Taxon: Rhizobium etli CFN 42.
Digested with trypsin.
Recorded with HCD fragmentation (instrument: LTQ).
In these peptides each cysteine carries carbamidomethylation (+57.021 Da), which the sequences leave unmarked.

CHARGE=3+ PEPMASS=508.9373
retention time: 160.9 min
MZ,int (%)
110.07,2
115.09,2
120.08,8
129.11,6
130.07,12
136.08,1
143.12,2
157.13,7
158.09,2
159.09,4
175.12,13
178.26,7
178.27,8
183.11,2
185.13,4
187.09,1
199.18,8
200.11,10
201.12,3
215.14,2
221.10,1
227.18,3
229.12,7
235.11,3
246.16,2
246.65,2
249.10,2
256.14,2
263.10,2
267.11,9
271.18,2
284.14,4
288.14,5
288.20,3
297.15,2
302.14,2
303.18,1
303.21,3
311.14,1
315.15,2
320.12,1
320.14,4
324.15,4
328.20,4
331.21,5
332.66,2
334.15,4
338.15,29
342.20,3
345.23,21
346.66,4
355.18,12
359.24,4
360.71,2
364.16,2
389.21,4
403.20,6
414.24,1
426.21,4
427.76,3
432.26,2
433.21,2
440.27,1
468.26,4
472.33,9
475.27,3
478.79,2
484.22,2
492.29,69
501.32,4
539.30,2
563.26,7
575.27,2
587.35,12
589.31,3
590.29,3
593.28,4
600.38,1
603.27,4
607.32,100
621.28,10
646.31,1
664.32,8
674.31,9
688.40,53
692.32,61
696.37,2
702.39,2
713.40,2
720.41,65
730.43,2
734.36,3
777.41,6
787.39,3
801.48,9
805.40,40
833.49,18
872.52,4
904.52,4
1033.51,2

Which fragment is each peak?
y1	175.12
y2	288.20
y3	345.23
y4	492.29
y4^2	246.65
y5	607.32
y6	720.41
y6^2	360.71
y7	833.49
y8	904.52
b2	267.11
b3	338.15
b5	621.28
b5^2	311.14
b6	692.32
b6^2	346.66
b7	805.40
b7^2	403.20
b9	1033.51
y1-17	158.09
y2-17	271.18
y3-17	328.20
y4-17	475.27
y5-18	589.31
y5-17	590.29
y6-18	702.39
b2-18	249.10
b3-18	320.14
b5-18	603.27
b5-18^2	302.14
b6-18	674.31
b7-18	787.39
a5	593.28
a6	664.32
a7	777.41
int(AL-28)	157.13
int(AL)	185.13
int(LL-28)	199.18
int(LD-28)	201.12
int(LL)	227.18
int(LD)	229.12
int(DF-28)	235.11
int(PW-28)	256.14
int(DF)	263.10
int(PW)	284.14
int(DFG)	320.12
int(LLD)	342.20
int(APW)	355.18
int(APWA)	426.21
int(LDFG)	433.21
int(PWAL)	468.26
int(PWALLD)	696.37
H immonium	110.07
F immonium	120.08
W immonium	159.09

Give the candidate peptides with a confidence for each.
EHAPWALLDFGIR, 99%

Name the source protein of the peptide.
3-isopropylmalate dehydratase small subunit (leuD, Q2K2V2), residues 84 to 96.

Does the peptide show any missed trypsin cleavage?
Count: 0.